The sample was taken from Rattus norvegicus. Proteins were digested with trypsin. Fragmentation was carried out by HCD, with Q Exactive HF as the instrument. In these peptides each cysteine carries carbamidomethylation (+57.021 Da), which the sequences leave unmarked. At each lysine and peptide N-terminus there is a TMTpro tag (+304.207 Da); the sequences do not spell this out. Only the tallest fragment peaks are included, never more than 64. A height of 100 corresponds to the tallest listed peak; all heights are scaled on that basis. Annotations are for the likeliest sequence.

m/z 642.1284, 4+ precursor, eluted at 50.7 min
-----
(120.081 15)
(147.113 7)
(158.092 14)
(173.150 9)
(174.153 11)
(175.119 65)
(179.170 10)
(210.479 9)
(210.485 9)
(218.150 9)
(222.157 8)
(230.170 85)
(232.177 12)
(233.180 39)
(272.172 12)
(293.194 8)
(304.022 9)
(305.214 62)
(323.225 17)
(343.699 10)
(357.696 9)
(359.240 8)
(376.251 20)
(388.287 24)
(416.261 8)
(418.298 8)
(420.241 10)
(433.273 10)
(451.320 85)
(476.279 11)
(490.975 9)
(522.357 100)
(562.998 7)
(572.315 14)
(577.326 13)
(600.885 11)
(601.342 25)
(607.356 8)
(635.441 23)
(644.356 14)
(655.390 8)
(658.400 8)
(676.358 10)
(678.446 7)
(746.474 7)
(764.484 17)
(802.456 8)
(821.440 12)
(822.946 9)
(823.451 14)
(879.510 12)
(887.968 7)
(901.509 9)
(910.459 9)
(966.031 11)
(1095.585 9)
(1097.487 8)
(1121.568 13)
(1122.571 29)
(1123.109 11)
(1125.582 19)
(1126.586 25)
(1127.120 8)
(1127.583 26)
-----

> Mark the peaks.
522.357 [y2], 451.320 [y1], 305.214 [whole tag], 601.342 [b8+++], 635.441 [y3], 376.251 [b1], 764.484 [y4], 644.356 [b9+++], 879.510 [y5], 966.031 [b9++], 1095.585 [y7], 490.975 [b5+++], 901.509 [b8++], 678.446 [b4++], 746.474 [y4-H2O], 562.998 [b7+++]

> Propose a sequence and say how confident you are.
AKKDDTDDEIAK
Match probability: 99%